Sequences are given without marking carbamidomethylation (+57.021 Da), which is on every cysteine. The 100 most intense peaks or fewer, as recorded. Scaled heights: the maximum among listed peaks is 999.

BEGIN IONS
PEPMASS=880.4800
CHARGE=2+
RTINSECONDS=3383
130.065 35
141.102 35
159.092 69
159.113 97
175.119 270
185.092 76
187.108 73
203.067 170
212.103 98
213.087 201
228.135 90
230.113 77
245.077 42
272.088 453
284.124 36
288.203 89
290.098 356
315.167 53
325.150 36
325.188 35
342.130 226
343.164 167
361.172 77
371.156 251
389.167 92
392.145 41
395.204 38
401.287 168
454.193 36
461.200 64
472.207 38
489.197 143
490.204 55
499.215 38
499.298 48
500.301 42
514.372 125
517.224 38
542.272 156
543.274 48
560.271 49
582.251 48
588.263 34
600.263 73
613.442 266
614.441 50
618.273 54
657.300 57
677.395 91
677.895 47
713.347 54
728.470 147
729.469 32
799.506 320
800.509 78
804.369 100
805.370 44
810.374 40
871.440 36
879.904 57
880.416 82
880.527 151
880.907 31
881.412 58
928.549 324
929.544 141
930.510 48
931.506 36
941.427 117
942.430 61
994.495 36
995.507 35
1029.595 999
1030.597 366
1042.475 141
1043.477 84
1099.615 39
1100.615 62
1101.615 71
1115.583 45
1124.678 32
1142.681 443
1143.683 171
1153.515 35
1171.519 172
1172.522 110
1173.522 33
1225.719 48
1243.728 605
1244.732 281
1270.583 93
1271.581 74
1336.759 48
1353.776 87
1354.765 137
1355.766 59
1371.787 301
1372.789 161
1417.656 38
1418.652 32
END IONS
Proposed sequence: SDSVQTLTEADVILLR
Estimated probability: 0.99
PTMs: none | Formula: C75H130N20O28 | Calculated monoisotopic mass: 1758.9363 Da | Mass error: +5.2 ppm | Source protein: Tyrosine specific protein phosphatases domain-containing protein (FRAAL5664, Q0RE18) | Neutral mass: 1758.945 Da | Order taken from the database: S1-D2
Labelled peaks:
1029.595 → y9
1243.728 → y11
272.088 → b3-H2O
1142.681 → y10
1030.597 → y9 iso1
290.098 → b3
928.549 → y8
799.506 → y7
1371.787 → y12
1244.732 → y11 iso1
175.119 → y1
613.442 → y5
371.156 → b4-H2O
1143.683 → y10 iso1
203.067 → b2
401.287 → y3
1372.789 → y12 iso1
728.470 → y6
929.544 → y8 iso1
1354.765 → y12-NH3
514.372 → y4
212.103 → internal QT-H2O
159.113 → internal SV-CO
389.167 → b4
677.395 → y12-H2O 2+
228.135 → internal VQ
288.203 → y2
1353.776 → y12-H2O
800.509 → y7 iso1
361.172 → a4
230.113 → internal QT
187.108 → internal SV
600.263 → b6-H2O
1355.766 → y12-NH3 iso1
713.347 → b7-H2O
618.273 → b6
315.167 → internal SVQ
614.441 → y5 iso1
1225.719 → y11-H2O
677.895 → y12-H2O 2+ iso1
499.215 → b5-H2O
517.224 → b5
729.469 → y6 iso1
1124.678 → y10-H2O

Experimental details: Source species: Frankia alni ACN14a. Conditions of this sample: strain: ACN14a. Proteins were cut into peptides with trypsin. The data come from Q Exactive.